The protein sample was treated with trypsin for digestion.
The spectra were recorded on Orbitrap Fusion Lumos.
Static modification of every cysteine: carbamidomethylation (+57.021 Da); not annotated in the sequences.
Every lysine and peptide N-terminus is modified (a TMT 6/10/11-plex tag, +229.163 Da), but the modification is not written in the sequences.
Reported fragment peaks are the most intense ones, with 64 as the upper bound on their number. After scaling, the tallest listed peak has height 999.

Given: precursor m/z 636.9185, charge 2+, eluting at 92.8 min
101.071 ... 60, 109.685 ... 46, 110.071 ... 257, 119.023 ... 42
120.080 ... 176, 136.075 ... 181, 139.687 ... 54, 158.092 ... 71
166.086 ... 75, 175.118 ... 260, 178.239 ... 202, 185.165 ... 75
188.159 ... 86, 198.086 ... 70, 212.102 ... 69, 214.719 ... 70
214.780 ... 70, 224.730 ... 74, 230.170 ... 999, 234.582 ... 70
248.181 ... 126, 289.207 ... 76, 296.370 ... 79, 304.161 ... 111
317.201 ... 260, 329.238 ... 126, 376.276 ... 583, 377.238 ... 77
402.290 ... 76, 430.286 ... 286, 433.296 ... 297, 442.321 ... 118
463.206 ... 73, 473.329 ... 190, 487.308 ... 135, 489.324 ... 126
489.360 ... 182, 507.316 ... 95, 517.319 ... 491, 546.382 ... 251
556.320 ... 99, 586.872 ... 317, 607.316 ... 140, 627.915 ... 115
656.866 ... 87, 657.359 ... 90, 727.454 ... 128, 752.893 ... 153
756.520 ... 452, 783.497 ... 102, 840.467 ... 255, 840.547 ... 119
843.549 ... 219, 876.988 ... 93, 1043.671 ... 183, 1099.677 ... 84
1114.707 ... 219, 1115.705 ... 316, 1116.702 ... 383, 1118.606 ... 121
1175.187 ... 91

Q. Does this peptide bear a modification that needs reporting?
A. No modification to report.

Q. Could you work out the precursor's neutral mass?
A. Mass (neutral) 1271.822 Da, computed as (m/z − 1.00728) × 2.

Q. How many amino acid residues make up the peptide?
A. Number of residues: 8.

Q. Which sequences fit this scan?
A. SLSPIIGK
Est. probability: 99%
Alternatives: none found

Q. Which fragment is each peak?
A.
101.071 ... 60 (none), 109.685 ... 46 (none), 110.071 ... 257 (none), 119.023 ... 42 (none)
120.080 ... 176 (none), 136.075 ... 181 (none), 139.687 ... 54 (none), 158.092 ... 71 (none)
166.086 ... 75 (none), 175.118 ... 260 (none), 178.239 ... 202 (none), 185.165 ... 75 (none)
188.159 ... 86 (none), 198.086 ... 70 (none), 212.102 ... 69 (none), 214.719 ... 70 (none)
214.780 ... 70 (none), 224.730 ... 74 (none), 230.170 ... 999 (whole tag), 234.582 ... 70 (none)
248.181 ... 126 (none), 289.207 ... 76 (a1), 296.370 ... 79 (none), 304.161 ... 111 (none)
317.201 ... 260 (b1), 329.238 ... 126 (none), 376.276 ... 583 (y1), 377.238 ... 77 (none)
402.290 ... 76 (a2), 430.286 ... 286 (b2), 433.296 ... 297 (y2), 442.321 ... 118 (none)
463.206 ... 73 (none), 473.329 ... 190 (none), 487.308 ... 135 (none), 489.324 ... 126 (a3)
489.360 ... 182 (none), 507.316 ... 95 (none), 517.319 ... 491 (b3), 546.382 ... 251 (y3)
556.320 ... 99 (none), 586.872 ... 317 (none), 607.316 ... 140 (none), 627.915 ... 115 (p-H2O++)
656.866 ... 87 (none), 657.359 ... 90 (none), 727.454 ... 128 (b5), 752.893 ... 153 (none)
756.520 ... 452 (y5), 783.497 ... 102 (none), 840.467 ... 255 (none), 840.547 ... 119 (none)
843.549 ... 219 (y6), 876.988 ... 93 (none), 1043.671 ... 183 (none), 1099.677 ... 84 (none)
1114.707 ... 219 (none), 1115.705 ... 316 (none), 1116.702 ... 383 (none), 1118.606 ... 121 (none)
1175.187 ... 91 (none)

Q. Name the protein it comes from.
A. FERM domain-containing protein (EPB41L1, A0ABI7ZQX0), residues 1512 to 1519.

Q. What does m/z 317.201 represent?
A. The m/z 317.201 peak is b1, meaning the first residue (S), charge 1+.

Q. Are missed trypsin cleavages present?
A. No site was missed.

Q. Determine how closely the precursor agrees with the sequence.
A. The deviation from the calculated m/z of 636.9182 is +0.5 ppm.